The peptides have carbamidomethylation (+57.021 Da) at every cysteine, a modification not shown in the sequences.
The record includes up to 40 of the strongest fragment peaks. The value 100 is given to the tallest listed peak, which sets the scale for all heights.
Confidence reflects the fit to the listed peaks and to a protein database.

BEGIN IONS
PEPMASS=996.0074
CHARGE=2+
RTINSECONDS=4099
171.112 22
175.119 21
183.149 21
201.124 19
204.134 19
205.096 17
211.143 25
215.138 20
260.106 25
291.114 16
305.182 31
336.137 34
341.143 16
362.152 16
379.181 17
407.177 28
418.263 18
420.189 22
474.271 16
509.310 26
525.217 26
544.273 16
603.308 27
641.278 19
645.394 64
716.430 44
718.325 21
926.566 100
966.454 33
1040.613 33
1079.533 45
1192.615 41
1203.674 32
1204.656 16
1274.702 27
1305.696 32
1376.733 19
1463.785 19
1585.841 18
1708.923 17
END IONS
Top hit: FGMAFYAYNPLAGGILTGK
Conf.: tentative, 50%
Other candidates: FGMAFYAYNPLAGGLLTGK (tentative, 50%)
Neutral mass: 1990.000 Da
Peak identities for the leading candidate: 926.57 (y10) | 645.39 (y7) | 716.43 (y8) | 336.14 (b3) | 1040.61 (y11) | 1203.67 (y12) | 305.18 (y3) | 407.18 (b4) | 1274.70 (y13) | 509.31 (PLAGGI internal) | 211.14 (PL internal) | 260.11 (GMA internal) | 171.11 (GI internal) | 183.15 (PL-CO internal) | 215.14 (LT internal) | 204.13 (y2) | 418.26 (y4) | 205.10 (b2) | 379.18 (a4)

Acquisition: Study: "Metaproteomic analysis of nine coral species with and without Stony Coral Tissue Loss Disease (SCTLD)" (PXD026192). Recorded for this sample: organism: Dichocoenia stokesii; material: coral nubbin (tissue with skeleton). The digestion used trypsin. The instrument used was Orbitrap Fusion Lumos.